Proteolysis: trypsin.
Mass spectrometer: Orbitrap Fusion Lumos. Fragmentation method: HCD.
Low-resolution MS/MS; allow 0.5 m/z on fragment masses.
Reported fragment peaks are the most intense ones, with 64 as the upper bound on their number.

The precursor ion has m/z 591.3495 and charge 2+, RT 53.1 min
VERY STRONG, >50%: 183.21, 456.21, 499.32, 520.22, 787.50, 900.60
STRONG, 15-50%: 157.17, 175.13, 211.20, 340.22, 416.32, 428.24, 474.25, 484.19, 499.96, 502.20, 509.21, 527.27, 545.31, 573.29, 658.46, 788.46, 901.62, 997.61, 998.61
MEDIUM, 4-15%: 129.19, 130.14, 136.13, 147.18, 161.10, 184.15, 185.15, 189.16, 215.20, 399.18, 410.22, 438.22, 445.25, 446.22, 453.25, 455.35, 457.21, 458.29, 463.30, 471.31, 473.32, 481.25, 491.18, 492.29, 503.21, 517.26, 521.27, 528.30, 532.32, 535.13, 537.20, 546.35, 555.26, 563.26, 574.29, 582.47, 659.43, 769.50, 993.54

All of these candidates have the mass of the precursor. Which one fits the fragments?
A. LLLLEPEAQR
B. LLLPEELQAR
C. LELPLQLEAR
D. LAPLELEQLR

D. Series b and y, matched ions: 6 for A, 3 for B, 3 for C and 10 for D.

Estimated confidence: near certain, 99%
Explained peaks: a2 or y1-H2O at 157.17 | y1 at 175.13 | b2 at 185.15 | y3 at 416.32 | y8++ at 499.32 | y9++ at 535.13 | y4 at 545.31 | y4 isotope at 546.35 | parent-H2O++ at 582.47 | y5 at 658.46 | y5 isotope at 659.43 | y6-H2O at 769.50 | y6 at 787.50 | y6 isotope at 788.46 | y7 at 900.60 | y7 isotope at 901.62 | y8 at 997.61 | y8 isotope at 998.61